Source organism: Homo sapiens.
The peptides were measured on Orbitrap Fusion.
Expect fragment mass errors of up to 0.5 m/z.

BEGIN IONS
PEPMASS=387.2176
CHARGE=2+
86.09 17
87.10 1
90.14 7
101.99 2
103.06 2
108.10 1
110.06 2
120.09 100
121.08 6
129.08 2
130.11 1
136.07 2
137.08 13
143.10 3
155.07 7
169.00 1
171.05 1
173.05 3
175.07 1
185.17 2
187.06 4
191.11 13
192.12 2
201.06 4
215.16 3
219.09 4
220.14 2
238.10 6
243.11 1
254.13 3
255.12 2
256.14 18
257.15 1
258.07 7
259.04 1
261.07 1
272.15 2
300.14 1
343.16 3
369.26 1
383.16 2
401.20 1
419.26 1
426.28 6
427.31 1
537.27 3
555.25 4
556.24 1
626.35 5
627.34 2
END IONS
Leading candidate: FAEGITK[+8.0142], 0.99
Calculated monoisotopic mass: 772.4211 Da; Observed mass: 772.421 Da
Labelled peaks:
256.14 y2
86.09 Imm-L/I
137.08 y1-H2O
191.11 a2
155.07 y1
426.28 y4
238.10 y2-H2O
626.35 y6
201.06 b2-H2O
219.09 b2
555.25 y5
537.27 y5-H2O
627.34 y6 iso1
427.31 y4 iso1
556.24 y5 iso1